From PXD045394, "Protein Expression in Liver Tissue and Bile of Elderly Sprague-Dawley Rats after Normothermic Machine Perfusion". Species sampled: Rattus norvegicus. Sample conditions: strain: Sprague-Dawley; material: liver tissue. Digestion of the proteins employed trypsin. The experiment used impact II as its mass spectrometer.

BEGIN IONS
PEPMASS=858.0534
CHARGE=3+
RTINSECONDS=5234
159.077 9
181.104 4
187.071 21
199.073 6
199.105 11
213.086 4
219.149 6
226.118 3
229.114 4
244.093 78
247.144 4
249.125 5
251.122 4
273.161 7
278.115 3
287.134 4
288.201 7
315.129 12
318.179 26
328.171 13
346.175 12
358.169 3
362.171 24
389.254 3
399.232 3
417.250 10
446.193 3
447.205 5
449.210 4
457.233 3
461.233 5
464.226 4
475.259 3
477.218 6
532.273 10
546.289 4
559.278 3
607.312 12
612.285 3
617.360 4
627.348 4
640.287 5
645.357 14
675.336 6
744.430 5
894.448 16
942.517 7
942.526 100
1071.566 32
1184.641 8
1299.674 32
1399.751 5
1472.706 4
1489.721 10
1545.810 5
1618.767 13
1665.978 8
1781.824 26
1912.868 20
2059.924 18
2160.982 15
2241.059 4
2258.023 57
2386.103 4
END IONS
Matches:
* DAGAPTFMYEFEYRPSFVSAMR (very high)
Modified residues: none
Elemental formula: C117H166N28O34S2
Calculated mass: 2571.1563 Da
Error: -7.0 ppm
Intensity explained: 49%
Bonds covered: 12 of 21
Order not fixed by the main ion series: D1-A2, F11-E12, Y13-R14, P15-V18, S19-R22
Peak labels: 464.226 -> y4 | 894.448 -> y8 | 607.312 -> y10^2+ | 1489.721 -> y12 | 1618.767 -> y13 | 1781.824 -> y14 | 1912.868 -> y15 | 2059.924 -> y16 | 2160.982 -> y17 | 2258.023 -> y18 | 2386.103 -> y20 | 187.071 -> b2 | 244.093 -> b3 | 315.129 -> b4 | 447.205 -> y4-NH3 | 1472.706 -> y12-NH3 | 159.077 -> a2 | 287.134 -> a4 | 199.105 -> internal PT | 219.149 -> internal FV-CO | 226.118 -> internal GAP | 247.144 -> internal FV | 346.175 -> internal PTF | 449.210 -> internal EYR | 477.218 -> internal PTFM